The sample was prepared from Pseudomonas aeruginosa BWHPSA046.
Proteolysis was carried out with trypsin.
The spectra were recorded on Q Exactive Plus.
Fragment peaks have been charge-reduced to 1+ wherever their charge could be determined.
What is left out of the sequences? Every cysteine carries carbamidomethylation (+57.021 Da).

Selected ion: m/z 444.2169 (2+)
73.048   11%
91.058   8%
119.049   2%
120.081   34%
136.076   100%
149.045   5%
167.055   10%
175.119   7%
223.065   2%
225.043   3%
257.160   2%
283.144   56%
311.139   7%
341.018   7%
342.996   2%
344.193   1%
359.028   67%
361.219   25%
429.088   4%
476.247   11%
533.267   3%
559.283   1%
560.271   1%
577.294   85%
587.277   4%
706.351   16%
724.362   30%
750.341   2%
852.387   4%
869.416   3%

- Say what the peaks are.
  120.081: Imm-F, 136.076: Imm-Y, 175.119: y1+, 257.160: y2-NH3+, 283.144: a2+, 311.139: b2+, 344.193: y3-NH3+, 361.219: y3+, 476.247: y4+, 559.283: y5-H2O+, 560.271: y5-NH3+, 577.294: y5+, 706.351: y6-H2O+, 724.362: y6+

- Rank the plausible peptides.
  YFTDSVR (prob. 99%)

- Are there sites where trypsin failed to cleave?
  No site was missed.

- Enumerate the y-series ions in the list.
  y1, y3, y4, y5 and y6.

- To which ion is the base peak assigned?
  The signal at m/z 136.076 corresponds to Imm-Y, namely the immonium ion of tyrosine.

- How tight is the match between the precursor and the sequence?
  Expected m/z 444.2165; deviation +0.9 ppm.